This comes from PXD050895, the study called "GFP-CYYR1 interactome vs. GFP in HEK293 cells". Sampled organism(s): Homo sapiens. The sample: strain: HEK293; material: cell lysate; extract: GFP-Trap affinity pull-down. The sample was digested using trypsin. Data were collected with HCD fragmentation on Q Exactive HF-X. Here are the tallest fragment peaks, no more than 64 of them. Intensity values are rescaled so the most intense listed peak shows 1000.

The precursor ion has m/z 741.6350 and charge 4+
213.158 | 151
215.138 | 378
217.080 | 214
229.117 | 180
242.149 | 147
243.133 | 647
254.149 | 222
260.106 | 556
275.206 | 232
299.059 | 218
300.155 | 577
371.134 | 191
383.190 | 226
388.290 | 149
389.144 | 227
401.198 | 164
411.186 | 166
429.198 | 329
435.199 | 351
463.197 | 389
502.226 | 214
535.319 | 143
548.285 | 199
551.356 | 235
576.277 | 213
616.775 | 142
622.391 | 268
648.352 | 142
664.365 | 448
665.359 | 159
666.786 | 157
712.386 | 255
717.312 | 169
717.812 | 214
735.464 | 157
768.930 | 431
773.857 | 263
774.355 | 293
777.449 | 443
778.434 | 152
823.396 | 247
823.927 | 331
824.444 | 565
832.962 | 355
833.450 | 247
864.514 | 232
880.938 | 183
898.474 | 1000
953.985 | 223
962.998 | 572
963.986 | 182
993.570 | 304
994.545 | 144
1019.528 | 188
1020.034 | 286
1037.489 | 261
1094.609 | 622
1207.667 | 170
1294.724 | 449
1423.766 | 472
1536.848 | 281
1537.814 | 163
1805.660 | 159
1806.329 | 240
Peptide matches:
  SENERLQEELNKNLFDNLIEFLQK 60%
Neutral mass: 2962.511 Da
Matched peaks: 217.080 = b2; 429.198 = b7^2; 535.319 = y4; 664.365 = y5; 777.449 = y6; 1037.489 = b17^2
Looks chimeric with: ADLEMQIESLTEELAYLKK/3 at m/z 742.05, with 275.206 = y2; 300.155 = b3; 388.290 = y3; 551.356 = y4; 622.391 = y5; 864.514 = y7; 1094.609 = y9; 1294.724 = y11; 1423.766 = y12; 1536.848 = y13